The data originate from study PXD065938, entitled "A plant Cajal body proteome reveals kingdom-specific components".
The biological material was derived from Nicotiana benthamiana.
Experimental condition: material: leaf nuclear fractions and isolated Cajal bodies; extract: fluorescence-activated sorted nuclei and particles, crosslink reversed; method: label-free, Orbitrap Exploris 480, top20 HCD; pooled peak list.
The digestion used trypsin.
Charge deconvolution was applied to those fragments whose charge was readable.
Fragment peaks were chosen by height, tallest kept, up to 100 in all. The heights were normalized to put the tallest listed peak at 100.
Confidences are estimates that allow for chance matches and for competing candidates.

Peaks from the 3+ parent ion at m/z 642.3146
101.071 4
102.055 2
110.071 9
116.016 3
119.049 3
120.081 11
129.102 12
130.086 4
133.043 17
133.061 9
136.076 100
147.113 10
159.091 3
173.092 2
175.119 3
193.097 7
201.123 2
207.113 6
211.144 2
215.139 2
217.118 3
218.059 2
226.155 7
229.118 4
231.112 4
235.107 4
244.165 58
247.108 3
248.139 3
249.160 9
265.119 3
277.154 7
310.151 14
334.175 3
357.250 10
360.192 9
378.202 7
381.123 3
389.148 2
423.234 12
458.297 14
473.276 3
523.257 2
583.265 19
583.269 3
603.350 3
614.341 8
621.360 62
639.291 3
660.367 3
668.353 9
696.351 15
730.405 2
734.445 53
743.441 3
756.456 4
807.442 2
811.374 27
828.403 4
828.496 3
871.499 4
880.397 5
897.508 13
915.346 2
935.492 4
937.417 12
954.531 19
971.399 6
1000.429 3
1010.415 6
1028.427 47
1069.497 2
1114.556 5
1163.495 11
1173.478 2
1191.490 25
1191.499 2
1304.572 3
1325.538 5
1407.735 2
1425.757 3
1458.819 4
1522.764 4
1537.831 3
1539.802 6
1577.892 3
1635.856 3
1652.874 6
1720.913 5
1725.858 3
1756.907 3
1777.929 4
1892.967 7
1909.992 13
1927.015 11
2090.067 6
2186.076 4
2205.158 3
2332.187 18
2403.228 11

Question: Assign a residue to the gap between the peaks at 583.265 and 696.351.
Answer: Spacing 113.086 -> leucine or isoleucine (L/I), residue mass 113.084.

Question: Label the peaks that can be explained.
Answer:
110.071	immonium H
129.102	y_1-H2O
130.086	y_1-NH3
133.043	immonium C(cam)
136.076	immonium Y
147.113	y_1
173.092	b_2
201.123	int. LD-CO
211.144	int. LP
215.139	int. TL
218.059	int. C[Carbamidomethyl]G
226.155	y_2-H2O
229.118	int. LD
244.165	y_2
247.108	int. YT-H2O
249.160	int. YI-CO
265.119	int. YT
277.154	int. YI
310.151	b_3
334.175	int. GYI
357.250	y_3
360.192	int. IYT-H2O
378.202	int. IYT
381.123	int. C[Carbamidomethyl]GY
389.148	int. C[Carbamidomethyl]LD
423.234	b_4
458.297	y_4
583.265	b_5
603.350	y_5-H2O
621.360	y_5
668.353	a_6
696.351	b_6
734.445	y_6
811.374	b_7
897.508	y_7
954.531	y_8
971.399	b_8
1000.429	a_9
1010.415	b_9-H2O
1028.427	b_9
1114.556	y_9
1163.495	a_10
1173.478	b_10-H2O
1191.490	b_10
1304.572	b_11

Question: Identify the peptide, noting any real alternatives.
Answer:
1. ATHIC[Carbamidomethyl]LDC[Carbamidomethyl]GYIYTLPK [0.99]

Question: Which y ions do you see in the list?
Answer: y1, y2, y3, y4, y5, y6, y7, y8 and y9.

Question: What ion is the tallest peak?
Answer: m/z 136.076 represents immonium Y, namely the immonium ion of tyrosine.

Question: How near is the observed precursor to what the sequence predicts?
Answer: Computed m/z 642.3147, giving -0.2 ppm error.